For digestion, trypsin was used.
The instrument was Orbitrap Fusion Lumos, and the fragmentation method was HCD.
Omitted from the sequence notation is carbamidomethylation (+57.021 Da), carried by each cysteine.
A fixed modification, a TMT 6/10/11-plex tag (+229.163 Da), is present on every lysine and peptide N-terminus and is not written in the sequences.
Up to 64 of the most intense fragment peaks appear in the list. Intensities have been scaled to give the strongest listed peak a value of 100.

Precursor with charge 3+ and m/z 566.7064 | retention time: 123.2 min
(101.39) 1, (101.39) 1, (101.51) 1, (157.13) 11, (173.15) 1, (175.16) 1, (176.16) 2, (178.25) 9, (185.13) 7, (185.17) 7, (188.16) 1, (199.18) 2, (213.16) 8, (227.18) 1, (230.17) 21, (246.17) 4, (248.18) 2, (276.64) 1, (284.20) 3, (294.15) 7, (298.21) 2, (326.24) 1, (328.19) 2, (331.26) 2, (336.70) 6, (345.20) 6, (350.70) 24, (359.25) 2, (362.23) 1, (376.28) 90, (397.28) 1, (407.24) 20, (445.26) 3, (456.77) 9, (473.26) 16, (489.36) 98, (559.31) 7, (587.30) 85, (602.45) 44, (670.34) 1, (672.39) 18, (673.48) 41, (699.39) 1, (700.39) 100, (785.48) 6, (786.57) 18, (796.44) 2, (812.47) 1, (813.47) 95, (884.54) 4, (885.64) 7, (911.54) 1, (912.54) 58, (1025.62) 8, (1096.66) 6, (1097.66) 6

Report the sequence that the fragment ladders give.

The neutral mass calculated from the precursor m/z 566.7064 and charge 3+ is 1697.097 Da.

Starting from water plus a proton (19.018), the y series reads from the C-terminus:
y1 376.28: +357.26 = K(+229.16)
y2 489.36: +113.08 = L/I
y3 602.45: +113.09 = L/I
y4 673.48: +71.03 = A
y5 786.57: +113.09 = L/I
y6 885.64: +99.07 = V
Interval from the last y ion to the full peptide (MH+): 812.46 = an open gap

b ladder, read from the N-terminal end, beginning with a proton (1.007):
b1 345.20: +344.19 = D with the terminal +229.16
b2 473.26: +128.06 = Q
b3 587.30: +114.04 = N
b4 700.39: +113.09 = L/I
b5 813.47: +113.08 = L/I
b6 912.54: +99.07 = V
b7 1025.62: +113.08 = L/I
b8 1096.66: +71.04 = A
From the last b ion to the whole peptide (MH+ - H2O): 583.43 = an open gap

The spectrum matches DQNLLVLAILK, whose calculated mass is 1697.086 Da. The masses do not tell L from I, so that choice is not read from the ladders.

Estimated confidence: confident, 99%
Ions assigned:
157.13	int(LA-CO)
185.13	int(LA)
185.17	int(LV-CO)
199.18	int(LL-CO)
213.16	int(LV)
227.18	int(LL)
230.17	cleaved tag
284.20	int(VLA)
298.21	int(LAI)
326.24	int(LLV)
345.20	b1
359.25	y1-NH3
376.28	y1
397.28	int(LVLA)
445.26	a2
473.26	b2
489.36	y2
559.31	a3
587.30	b3
602.45	y3
672.39	a4
673.48	y4
700.39	b4
785.48	a5
786.57	y5
796.44	b5-NH3
813.47	b5
884.54	a6
885.64	y6
912.54	b6
1025.62	b7
1096.66	b8
1097.66	b8 isotope